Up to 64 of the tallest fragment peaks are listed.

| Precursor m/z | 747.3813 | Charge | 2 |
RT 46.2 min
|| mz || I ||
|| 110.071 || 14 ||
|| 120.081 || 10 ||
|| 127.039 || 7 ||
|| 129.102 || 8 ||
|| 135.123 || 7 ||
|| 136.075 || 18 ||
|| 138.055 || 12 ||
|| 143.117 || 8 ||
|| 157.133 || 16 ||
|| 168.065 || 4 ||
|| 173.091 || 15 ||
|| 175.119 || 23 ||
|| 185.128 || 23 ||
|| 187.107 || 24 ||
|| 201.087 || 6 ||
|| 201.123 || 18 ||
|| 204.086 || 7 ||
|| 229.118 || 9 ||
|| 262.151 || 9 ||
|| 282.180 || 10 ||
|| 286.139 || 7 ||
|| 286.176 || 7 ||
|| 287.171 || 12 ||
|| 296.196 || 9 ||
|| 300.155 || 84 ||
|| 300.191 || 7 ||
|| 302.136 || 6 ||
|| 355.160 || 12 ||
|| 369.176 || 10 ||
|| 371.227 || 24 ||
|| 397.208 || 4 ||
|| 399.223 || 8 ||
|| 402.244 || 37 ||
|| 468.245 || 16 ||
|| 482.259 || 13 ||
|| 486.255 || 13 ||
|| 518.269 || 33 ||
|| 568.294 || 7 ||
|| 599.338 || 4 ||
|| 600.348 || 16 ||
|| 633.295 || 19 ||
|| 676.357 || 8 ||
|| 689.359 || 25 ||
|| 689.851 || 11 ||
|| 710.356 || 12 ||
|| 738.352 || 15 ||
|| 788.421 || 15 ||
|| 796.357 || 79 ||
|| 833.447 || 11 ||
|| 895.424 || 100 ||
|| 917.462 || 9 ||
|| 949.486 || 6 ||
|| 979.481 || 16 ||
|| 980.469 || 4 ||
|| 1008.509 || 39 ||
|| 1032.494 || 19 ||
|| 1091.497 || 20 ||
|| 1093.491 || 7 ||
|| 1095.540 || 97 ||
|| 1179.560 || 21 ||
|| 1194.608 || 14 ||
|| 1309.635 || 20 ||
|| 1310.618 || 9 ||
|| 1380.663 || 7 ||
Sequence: IADVSIVYDQQSR
Confidence: 99%
Molecular formula: C64H104N18O23; Error: -2.8 ppm; Taxon: Homo sapiens; Observed mass: 1492.748 Da
Fragment assignments:
ion	m/z
Imm-Y	136.075
a2	157.133
y1	175.119
b2	185.128
int(VS)	187.107
int(SI)	201.123
y2	262.151
int(VSI-H2O)	282.180
int(ADV)	286.139
b3	300.155
int(VSI)	300.191
int(DVS)	302.136
a4	371.227
b4	399.223
b5-H2O	468.245
b5	486.255
y4	518.269
b6	599.338
y5	633.295
y6	796.357
y7	895.424
y8	1008.509
y9	1095.540
y10	1194.608
y11	1309.635
y12	1380.663

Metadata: The sample was obtained from Homo sapiens. Steady-state SILAC comparison of autophagy-deficient (Atg5 knockout) and wild-type primary human fibroblasts. Heavy-labeled wild-type cells with vector were mixed 1:1 with unlabeled Atg5-/- cells from quiescent cultures, then fractionated and analyzed by LC-MS/MS. Conditions of this sample: run type: fraction series; material: primary fibroblasts, quiescent; genotype: mixed 1:1: Atg5 knockout and wild type with vector; method: SILAC 13C6 Arg/Lys heavy (wild type) vs light (Atg5-/-), high-pH fractionation, Q Exactive; silac mix: heavy wild type plus vector, light Atg5-/-; fraction: fraction 3. How were the ions fragmented? By HCD.